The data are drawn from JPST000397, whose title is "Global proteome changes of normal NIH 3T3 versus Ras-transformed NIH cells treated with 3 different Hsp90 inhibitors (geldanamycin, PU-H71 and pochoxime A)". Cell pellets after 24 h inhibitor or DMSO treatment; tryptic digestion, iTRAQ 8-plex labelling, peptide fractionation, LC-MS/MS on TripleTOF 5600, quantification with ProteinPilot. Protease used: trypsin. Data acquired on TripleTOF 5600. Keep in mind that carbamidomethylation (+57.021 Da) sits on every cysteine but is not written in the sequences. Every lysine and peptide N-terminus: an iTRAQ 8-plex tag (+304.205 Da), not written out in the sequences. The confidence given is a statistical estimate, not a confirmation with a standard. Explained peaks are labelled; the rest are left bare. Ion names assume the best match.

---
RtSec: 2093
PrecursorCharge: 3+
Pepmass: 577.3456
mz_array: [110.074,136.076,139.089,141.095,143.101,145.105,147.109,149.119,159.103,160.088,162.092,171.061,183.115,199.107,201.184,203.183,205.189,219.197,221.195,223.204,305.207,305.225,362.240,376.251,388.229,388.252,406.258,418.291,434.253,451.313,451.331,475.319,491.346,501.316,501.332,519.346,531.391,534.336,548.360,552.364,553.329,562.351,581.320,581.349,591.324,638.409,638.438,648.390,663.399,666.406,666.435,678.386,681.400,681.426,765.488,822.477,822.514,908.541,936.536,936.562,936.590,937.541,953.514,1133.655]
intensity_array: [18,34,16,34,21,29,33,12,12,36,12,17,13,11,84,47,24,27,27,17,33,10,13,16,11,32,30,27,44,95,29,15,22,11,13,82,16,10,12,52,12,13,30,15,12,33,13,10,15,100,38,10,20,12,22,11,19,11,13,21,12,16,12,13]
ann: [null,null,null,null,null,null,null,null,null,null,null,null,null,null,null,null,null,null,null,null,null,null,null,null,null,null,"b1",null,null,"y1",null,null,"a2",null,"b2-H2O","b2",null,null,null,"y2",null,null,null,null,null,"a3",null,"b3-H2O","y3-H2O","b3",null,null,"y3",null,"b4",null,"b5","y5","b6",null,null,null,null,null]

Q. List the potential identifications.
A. TLFVGNLETK 99%

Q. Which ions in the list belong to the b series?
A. b1, b2, b3, b4, b5 and b6.